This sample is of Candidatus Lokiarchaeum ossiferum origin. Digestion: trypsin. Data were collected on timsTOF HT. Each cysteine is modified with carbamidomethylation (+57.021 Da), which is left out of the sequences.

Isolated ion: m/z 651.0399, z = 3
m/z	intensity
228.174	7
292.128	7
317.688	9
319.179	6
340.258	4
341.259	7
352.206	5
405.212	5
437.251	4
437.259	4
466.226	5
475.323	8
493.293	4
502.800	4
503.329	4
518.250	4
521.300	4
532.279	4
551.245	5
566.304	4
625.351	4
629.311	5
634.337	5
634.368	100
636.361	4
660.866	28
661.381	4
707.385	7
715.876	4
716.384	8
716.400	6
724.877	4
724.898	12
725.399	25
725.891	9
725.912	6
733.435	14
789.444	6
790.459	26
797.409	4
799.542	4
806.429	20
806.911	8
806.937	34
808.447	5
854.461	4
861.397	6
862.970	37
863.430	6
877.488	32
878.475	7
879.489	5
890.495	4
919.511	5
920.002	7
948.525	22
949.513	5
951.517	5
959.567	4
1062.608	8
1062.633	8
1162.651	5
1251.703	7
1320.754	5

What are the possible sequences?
{"LLIYKASTLASGVPSRFK": "90%"}

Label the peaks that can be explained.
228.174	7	?
292.128	7	?
317.688	9	y5++
319.179	6	?
340.258	4	b3
341.259	7	?
352.206	5	?
405.212	5	?
437.251	4	?
437.259	4	b8-NH3++
466.226	5	?
475.323	8	?
493.293	4	?
502.800	4	?
503.329	4	b4
518.250	4	?
521.300	4	?
532.279	4	?
551.245	5	?
566.304	4	?
625.351	4	y12++
629.311	5	?
634.337	5	?
634.368	100	y5
636.361	4	?
660.866	28	y13++
661.381	4	?
707.385	7	?
715.876	4	?
716.384	8	?
716.400	6	y6-NH3
724.877	4	?
724.898	12	?
725.399	25	?
725.891	9	?
725.912	6	?
733.435	14	y6
789.444	6	?
790.459	26	y7
797.409	4	?
799.542	4	?
806.429	20	?
806.911	8	?
806.937	34	?
808.447	5	?
854.461	4	y16-NH3++
861.397	6	?
862.970	37	?
863.430	6	?
877.488	32	y8
878.475	7	?
879.489	5	?
890.495	4	?
919.511	5	?
920.002	7	?
948.525	22	y9
949.513	5	?
951.517	5	?
959.567	4	?
1062.608	8	?
1062.633	8	?
1162.651	5	y11
1251.703	7	?
1320.754	5	?

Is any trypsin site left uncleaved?
2 skipped, after K5 and R16.